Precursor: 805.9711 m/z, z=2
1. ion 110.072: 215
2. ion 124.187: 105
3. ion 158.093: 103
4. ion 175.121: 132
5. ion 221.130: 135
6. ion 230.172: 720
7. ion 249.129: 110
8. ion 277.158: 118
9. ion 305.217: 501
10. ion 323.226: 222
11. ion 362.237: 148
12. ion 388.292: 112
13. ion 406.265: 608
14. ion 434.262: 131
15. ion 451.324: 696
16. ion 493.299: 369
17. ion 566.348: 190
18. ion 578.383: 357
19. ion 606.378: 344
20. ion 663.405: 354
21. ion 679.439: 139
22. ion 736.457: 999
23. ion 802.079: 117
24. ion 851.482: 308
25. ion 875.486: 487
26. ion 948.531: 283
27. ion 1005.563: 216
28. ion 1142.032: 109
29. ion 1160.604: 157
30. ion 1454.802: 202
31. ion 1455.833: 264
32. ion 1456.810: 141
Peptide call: [Acetyl]-DK[TMTpro]AVDGLDK[TMTpro]
How sure: firm
Mods: acetylation on the N-terminus, a TMTpro tag on K2 and a TMTpro tag on K9 | Molecular formula: C58[13C]14H121N13[15N]4O23 | Precursor error: +6.5 ppm | Backbone bonds with an ion: 5 of 8
Peak assignments:
mz,ion
736.457,y4+
451.324,y1+
305.217,whole tag
875.486,b5+
851.482,y5+
566.348,y2+
1160.604,b8+
679.439,y3+

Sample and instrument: The sample comes from Mus musculus. Sample details: material: medial prefrontal cortex. Peptides were produced with trypsin as the protease. Spectra from Orbitrap Fusion Lumos.